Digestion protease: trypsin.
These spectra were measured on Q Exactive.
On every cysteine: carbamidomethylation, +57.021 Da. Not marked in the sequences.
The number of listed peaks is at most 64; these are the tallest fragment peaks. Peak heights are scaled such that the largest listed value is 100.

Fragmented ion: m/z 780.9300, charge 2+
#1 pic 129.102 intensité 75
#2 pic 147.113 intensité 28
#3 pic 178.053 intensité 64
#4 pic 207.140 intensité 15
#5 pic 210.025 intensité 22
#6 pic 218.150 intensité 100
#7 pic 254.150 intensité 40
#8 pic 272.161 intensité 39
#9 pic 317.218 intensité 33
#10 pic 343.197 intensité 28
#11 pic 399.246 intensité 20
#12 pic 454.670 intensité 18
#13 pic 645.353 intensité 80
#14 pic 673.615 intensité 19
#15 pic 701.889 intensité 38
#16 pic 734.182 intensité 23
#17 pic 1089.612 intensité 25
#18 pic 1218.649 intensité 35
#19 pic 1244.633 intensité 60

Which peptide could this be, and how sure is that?
- ASLAESDKVTLEVAK | confident, 99%

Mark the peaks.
{"129.102": "y1-H2O", "147.113": "y1", "218.150": "y2", "254.150": "b3-H2O", "272.161": "b3", "317.218": "y3", "343.197": "b4", "645.353": "y12++", "701.889": "y13++", "1089.612": "y10", "1218.649": "y11", "1244.633": "b12"}